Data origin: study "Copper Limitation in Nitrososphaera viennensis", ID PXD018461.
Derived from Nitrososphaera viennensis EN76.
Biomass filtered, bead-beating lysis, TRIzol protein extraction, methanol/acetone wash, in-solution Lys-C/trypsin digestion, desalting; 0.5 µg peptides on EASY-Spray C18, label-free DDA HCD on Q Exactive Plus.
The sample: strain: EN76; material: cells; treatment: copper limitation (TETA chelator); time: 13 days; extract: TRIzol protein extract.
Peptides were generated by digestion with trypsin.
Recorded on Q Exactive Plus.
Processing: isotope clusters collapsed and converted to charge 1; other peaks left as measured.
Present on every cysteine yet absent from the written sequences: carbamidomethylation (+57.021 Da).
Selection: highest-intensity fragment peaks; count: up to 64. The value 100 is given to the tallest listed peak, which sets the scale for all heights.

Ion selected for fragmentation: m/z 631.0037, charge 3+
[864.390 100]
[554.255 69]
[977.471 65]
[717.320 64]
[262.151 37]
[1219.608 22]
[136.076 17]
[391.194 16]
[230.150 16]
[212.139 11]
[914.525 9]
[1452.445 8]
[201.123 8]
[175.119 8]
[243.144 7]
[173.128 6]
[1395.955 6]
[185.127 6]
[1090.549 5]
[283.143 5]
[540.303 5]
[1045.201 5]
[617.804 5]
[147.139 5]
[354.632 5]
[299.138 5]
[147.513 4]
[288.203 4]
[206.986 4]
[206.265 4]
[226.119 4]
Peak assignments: 175.119 y1, 262.151 y2, 391.194 y3, 554.255 y4, 717.320 y5, 864.390 y6, 977.471 y7, 1090.549 y8, 1219.608 y9, 230.150 b2, 914.525 b8, 212.139 b2-H2O, 173.128 SI-CO internal, 201.123 SI internal, 243.144 NK internal, 136.076 imm Y
Sequence: TKSINKEILFYYESR
Conf.: 99%
Mods: none
Molecular formula: C87H135N21O26
Calculated mass: 1889.9887 Da
Error: +0.3 ppm
Cleavages seen: 10 of 14
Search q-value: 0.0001
Protein match: Putative CPISPR-associated protein Cas7 (cas7-1, A0A060HS64)
Protein's organism: Nitrososphaera viennensis
Neutral mass: 1889.989 Da
Order not fixed by the main ion series: T1-K2, S3-K6